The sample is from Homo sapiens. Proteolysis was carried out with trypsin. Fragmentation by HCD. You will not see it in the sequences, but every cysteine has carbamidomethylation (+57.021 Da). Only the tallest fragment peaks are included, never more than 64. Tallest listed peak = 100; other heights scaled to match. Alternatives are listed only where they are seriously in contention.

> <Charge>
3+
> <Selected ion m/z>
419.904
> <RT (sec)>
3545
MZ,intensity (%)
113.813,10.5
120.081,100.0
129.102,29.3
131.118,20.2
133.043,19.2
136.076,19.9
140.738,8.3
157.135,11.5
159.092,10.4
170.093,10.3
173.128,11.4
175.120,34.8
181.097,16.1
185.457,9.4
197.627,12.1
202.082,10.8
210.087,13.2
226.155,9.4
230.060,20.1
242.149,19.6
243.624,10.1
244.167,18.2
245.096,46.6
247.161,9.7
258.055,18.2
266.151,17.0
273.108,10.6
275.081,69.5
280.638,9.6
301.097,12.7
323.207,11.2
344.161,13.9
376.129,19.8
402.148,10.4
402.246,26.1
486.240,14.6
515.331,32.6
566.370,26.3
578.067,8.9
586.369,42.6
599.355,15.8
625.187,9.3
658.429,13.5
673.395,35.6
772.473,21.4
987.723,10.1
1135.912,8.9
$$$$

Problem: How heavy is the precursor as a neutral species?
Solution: It is 1256.690 Da, since (m/z − 1.00728) × 3 gives that value.

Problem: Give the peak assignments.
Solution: {"175.120": "y1", "242.149": "b2", "402.246": "y3", "486.240": "b4", "515.331": "y4", "586.369": "y5", "673.395": "y6", "772.473": "y7"}

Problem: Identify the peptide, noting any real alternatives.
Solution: LQPM[+15.9949]VSALNIR, 95%

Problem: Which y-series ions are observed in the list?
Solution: y1, y3, y4, y5, y6 and y7.

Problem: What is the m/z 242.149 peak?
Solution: For m/z 242.149, the assignment is b2: the first 2 residues (LQ), charge 1+.